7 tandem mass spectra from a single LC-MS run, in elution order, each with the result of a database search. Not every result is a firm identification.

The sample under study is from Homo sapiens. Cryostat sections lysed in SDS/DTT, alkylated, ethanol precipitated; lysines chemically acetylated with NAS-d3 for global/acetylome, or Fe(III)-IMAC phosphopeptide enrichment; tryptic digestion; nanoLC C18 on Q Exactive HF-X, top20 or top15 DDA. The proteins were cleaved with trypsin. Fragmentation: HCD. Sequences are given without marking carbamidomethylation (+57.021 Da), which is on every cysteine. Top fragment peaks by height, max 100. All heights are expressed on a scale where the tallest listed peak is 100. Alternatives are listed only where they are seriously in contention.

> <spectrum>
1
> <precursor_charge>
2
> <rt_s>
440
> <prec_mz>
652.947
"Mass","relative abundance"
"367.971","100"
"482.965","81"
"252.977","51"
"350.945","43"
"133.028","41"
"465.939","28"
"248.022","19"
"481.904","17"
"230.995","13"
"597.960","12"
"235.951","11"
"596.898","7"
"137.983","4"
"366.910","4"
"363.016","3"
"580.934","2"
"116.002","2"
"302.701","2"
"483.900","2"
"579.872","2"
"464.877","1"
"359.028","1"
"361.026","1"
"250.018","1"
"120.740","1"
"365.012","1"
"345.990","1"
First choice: unknown

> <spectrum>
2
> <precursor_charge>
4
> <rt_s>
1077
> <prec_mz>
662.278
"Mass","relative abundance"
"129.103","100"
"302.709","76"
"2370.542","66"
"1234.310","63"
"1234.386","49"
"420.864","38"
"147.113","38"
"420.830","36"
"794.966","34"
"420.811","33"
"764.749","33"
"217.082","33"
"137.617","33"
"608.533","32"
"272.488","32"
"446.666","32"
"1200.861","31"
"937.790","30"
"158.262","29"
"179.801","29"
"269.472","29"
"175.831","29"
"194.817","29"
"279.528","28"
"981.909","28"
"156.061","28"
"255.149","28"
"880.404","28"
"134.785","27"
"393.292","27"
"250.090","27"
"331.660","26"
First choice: no reliable match

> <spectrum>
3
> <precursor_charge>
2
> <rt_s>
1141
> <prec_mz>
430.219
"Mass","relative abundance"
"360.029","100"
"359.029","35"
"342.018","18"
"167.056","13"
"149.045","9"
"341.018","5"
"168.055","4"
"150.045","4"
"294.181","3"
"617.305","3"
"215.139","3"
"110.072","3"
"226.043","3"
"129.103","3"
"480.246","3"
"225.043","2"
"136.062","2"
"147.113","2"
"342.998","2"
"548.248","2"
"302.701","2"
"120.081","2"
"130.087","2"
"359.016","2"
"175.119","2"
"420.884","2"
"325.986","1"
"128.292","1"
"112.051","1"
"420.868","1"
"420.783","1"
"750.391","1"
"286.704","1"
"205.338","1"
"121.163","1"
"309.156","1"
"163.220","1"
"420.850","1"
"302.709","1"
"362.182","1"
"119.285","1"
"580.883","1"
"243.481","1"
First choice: ELHGEFK
Probability correct: 60%
What each peak is:
* 147.11 = y1
* 294.18 = y2
* 480.25 = y4
* 617.31 = y5
* 309.16 = y5 2+
* 129.10 = y1-H2O
* 130.09 = y1-NH3
* 362.18 = b3-H2O
* 548.25 = b5-H2O
* 215.14 = a2
* 110.07 = imm H
* 120.08 = imm F

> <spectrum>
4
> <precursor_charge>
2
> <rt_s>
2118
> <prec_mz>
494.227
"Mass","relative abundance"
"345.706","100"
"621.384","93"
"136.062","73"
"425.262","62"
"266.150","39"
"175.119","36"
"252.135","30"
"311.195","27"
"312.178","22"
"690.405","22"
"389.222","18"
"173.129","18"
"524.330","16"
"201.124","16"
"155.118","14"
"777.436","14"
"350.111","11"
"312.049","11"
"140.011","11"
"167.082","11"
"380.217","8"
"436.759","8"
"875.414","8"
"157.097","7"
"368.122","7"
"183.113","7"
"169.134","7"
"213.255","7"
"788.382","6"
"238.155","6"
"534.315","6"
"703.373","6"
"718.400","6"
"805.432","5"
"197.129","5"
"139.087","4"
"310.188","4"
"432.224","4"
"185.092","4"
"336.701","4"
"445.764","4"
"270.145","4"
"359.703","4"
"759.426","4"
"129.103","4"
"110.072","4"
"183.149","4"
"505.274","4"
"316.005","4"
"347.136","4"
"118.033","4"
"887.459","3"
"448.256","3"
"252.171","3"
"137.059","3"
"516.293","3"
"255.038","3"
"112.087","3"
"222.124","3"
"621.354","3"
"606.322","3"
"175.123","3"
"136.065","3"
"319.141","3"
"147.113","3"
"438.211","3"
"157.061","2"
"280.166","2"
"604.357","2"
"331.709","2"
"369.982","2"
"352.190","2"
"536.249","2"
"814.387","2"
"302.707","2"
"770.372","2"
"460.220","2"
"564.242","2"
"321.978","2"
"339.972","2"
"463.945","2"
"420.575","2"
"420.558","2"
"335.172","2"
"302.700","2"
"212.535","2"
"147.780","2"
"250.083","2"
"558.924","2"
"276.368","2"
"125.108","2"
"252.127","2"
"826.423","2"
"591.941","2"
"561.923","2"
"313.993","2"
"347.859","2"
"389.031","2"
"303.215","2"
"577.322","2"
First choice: unknown

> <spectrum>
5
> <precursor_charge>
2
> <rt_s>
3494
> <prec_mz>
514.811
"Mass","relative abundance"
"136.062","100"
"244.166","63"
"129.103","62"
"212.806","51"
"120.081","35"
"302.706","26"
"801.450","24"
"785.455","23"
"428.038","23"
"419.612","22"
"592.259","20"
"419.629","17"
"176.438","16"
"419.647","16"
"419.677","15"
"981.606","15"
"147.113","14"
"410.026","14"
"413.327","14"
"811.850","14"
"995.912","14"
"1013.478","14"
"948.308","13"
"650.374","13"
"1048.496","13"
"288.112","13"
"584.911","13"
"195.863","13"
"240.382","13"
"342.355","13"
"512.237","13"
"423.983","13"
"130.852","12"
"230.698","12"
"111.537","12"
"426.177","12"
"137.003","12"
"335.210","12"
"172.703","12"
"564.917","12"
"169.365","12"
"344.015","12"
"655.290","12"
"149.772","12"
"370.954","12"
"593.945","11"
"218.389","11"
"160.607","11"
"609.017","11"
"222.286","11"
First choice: KVEAPFIPK
Probability correct: 55%
What each peak is:
* 147.11 = y1
* 244.17 = y2
* 801.45 = y7
* 785.46 = b7
* 129.10 = y1-H2O
* 120.08 = imm F

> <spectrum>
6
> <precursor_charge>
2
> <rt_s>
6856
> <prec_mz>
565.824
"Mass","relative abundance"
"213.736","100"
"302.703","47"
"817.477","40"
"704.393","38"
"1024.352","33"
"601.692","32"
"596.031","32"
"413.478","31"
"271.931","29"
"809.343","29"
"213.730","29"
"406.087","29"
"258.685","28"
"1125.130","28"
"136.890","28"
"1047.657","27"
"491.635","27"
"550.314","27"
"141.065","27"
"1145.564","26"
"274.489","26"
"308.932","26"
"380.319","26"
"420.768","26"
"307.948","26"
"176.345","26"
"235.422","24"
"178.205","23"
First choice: EAILDIITSR
Probability correct: 60%
What each peak is:
* 704.39 = y6
* 817.48 = y7

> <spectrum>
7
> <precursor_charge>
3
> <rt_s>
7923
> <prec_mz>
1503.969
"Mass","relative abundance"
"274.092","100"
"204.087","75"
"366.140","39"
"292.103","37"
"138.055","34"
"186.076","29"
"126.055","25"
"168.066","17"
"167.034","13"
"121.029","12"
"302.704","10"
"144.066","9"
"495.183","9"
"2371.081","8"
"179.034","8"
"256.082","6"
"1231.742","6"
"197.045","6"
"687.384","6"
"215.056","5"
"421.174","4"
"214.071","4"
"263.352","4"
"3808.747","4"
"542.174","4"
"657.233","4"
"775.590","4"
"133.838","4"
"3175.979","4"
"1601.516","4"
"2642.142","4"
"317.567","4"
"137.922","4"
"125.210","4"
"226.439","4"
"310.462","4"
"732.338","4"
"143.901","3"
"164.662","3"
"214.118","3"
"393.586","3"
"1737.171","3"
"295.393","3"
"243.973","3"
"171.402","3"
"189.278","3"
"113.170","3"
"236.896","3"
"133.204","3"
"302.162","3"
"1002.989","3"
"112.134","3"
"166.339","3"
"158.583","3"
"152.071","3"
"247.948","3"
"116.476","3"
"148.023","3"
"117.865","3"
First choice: none found